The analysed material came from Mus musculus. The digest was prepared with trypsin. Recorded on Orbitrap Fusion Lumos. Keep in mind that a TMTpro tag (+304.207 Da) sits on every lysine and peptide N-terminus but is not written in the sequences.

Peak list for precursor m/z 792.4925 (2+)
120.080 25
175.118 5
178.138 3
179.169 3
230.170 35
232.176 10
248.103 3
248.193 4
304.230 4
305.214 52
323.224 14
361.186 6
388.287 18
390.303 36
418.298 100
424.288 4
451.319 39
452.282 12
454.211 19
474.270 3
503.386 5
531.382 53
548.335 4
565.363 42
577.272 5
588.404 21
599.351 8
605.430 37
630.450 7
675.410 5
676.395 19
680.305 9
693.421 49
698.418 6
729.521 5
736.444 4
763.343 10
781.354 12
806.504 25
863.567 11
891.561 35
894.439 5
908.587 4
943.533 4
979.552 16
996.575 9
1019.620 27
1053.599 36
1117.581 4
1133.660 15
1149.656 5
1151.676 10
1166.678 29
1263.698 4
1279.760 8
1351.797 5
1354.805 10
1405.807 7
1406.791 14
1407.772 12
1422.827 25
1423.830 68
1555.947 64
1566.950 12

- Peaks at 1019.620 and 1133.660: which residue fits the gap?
  With a residue mass of 114.043, asparagine (N) matches the gap of 114.040.

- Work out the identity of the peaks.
  451.319	y1
565.363	y2
693.421	y3
806.504	y4
996.575	y5
1053.599	y6
1166.678	y7
418.298	b1
531.382	b2
588.404	b3
891.561	b5
1019.620	b6
1133.660	b7
548.335	y2-NH3
675.410	y3-H2O
676.395	y3-NH3
979.552	y5-NH3
1149.656	y7-NH3
390.303	a1
503.386	a2
863.567	a5
248.103	int(GW(+3.99))
361.186	int(LGW(+3.99))
474.270	int(LGW(+3.99)I)
305.214	whole tag

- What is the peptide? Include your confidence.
  LLGW(+3.99)IQNK
ID confidence: high

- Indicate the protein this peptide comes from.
  Filamin-A (Flna, Q8BTM8), residues 172 to 179; the same sequence is also encoded elsewhere (other genes: 2).

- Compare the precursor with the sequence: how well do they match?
  Theoretical m/z = 792.4919, thus error = +0.8 ppm.

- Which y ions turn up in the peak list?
  y1, y2, y3, y4, y5, y6 and y7.

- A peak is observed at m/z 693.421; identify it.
  Assignment for m/z 693.421: y3, i.e. the last 3 residues (QNK), charge 1+.